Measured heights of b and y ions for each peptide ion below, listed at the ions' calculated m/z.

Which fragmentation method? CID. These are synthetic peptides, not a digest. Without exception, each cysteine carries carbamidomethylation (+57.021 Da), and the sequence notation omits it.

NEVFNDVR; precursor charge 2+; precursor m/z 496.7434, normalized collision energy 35
    175.119 50 [y1]
    244.093 480 [b2]
    274.187 240 [y2]
    325.666 90 [y5^2+]
    343.161 629 [b3]
    375.201 30 [y6^2+]
    389.214 50 [y3]
    439.722 60 [y7^2+]
    490.230 20 [b4]
    503.257 110 [y4]
    604.273 10 [b5]
    650.326 999 [y5]
    719.299 130 [b6]
    749.394 859 [y6]
    818.368 20 [b7]

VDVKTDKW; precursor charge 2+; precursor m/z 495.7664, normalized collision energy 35
    205.097 310 [y1]
    215.103 80 [b2]
    314.171 40 [b3]
    329.674 20 [b6^2+]
    333.192 210 [y2]
    339.184 40 [y5^2+]
    388.719 999 [y6^2+]
    393.721 40 [b7^2+]
    442.266 40 [b4]
    446.232 150 [y7^2+]
    448.219 30 [y3]
    543.314 30 [b5]
    549.267 180 [y4]
    658.341 310 [b6]
    677.362 130 [y5]
    776.430 410 [y6]
    786.436 699 [b7]
    891.457 20 [y7]

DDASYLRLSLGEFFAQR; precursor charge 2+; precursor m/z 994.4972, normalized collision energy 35
    668.352 70 [y5]
    821.379 20 [b7]
    854.416 30 [y7]
    879.470 999 [y15^2+]
    936.984 430 [y16^2+]
    967.500 20 [y8]
    1054.532 40 [y9]
    1134.579 10 [b10]
    1167.616 50 [y10]
    1320.643 50 [b12]
    1614.780 10 [b14]
    1813.875 10 [b16]

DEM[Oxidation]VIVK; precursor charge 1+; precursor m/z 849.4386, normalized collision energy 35
    246.181 10 [y2]
    359.265 140 [y3]
    392.112 589 [b3]
    458.334 60 [y4]
    491.181 999 [b4]
    604.265 859 [b5]
    605.369 260 [y5]
    703.333 440 [b6]
    734.412 599 [y6]

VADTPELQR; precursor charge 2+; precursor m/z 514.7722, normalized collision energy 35
    171.113 140 [b2]
    175.119 30 [y1]
    286.140 130 [b3]
    303.178 80 [y2]
    321.682 90 [y5^2+]
    372.206 30 [y6^2+]
    387.187 549 [b4]
    416.262 60 [y3]
    429.719 80 [y7^2+]
    465.238 80 [y8^2+]
    484.240 20 [b5]
    545.304 20 [y4]
    613.283 20 [b6]
    642.357 999 [y5]
    726.367 30 [b7]
    743.405 170 [y6]
    854.425 30 [b8]
    858.432 599 [y7]
    929.469 50 [y8]

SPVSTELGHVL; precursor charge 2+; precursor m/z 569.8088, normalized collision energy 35
    185.092 90 [b2]
    231.170 90 [y2]
    269.671 10 [y5^2+]
    284.160 360 [b3]
    368.229 110 [y3]
    371.193 140 [b4]
    384.716 10 [y7^2+]
    425.251 370 [y4]
    428.232 20 [y8^2+]
    454.727 889 [b9^2+]
    472.240 70 [b5]
    477.766 110 [y9^2+]
    504.261 839 [b10^2+]
    526.293 360 [y10^2+]
    538.335 440 [y5]
    601.283 160 [b6]
    667.377 260 [y6]
    714.367 160 [b7]
    768.425 440 [y7]
    771.388 50 [b8]
    855.457 999 [y8]
    908.447 310 [b9]
    954.525 250 [y9]
    1007.516 80 [b10]

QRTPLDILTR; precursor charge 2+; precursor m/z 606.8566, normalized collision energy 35
    175.119 20 [y1]
    285.167 41 [b2]
    386.215 20 [b3]
    389.251 41 [y3]
    414.253 20 [y7^2+]
    502.335 999 [y4]
    519.801 20 [b9^2+]
    542.827 41 [y9^2+]
    596.352 41 [b5]
    617.362 41 [y5]
    711.378 816 [b6]
    730.446 122 [y6]
    824.462 61 [b7]
    827.499 143 [y7]
    928.546 143 [y8]
    937.547 61 [b8]
    1038.594 41 [b9]

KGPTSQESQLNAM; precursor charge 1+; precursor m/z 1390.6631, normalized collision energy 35
    471.256 30 [b5]
    576.281 20 [y5]
    599.315 70 [b6]
    663.313 20 [y6]
    728.357 250 [b7]
    792.356 10 [y7]
    815.389 160 [b8]
    920.414 30 [y8]
    943.448 360 [b9]
    1007.446 50 [y9]
    1056.532 819 [b10]
    1108.494 30 [y10]
    1170.575 659 [b11]
    1205.547 200 [y11]
    1241.612 999 [b12]
    1262.568 539 [y12]

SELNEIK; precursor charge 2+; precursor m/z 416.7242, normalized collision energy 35
    147.113 40 [y1]
    217.082 579 [b2]
    260.197 130 [y2]
    330.166 80 [b3]
    389.239 40 [y3]
    444.209 20 [b4]
    503.282 280 [y4]
    573.251 70 [b5]
    616.366 999 [y5]
    686.336 50 [b6]
    745.409 20 [y6]

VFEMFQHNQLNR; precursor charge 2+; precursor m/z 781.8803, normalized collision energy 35
    247.144 90 [b2]
    289.162 100 [y2]
    376.187 300 [b3]
    391.207 30 [y6^2+]
    402.246 170 [y3]
    455.236 10 [y7^2+]
    460.210 20 [b7^2+]
    507.227 170 [b4]
    517.232 20 [b8^2+]
    528.770 150 [y8^2+]
    530.305 340 [y4]
    581.261 50 [b9^2+]
    594.291 639 [y9^2+]
    637.803 40 [b10^2+]
    644.347 999 [y5]
    654.296 140 [b5]
    658.812 679 [y10^2+]
    694.824 30 [b11^2+]
    732.346 450 [y11^2+]
    909.465 949 [y7]
    919.413 380 [b7]
    1033.456 200 [b8]
    1056.533 999 [y8]
    1161.515 230 [b9]
    1187.574 340 [y9]
    1274.599 220 [b10]
    1316.616 240 [y10]
    1388.642 190 [b11]
    1463.685 10 [y11]

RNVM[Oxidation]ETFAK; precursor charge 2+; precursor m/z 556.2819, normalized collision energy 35
    218.150 250 [y2]
    365.218 375 [y3]
    466.266 500 [y4]
    646.298 500 [b5]
    747.345 250 [b6]
    894.414 749 [b7]
    965.451 999 [b8]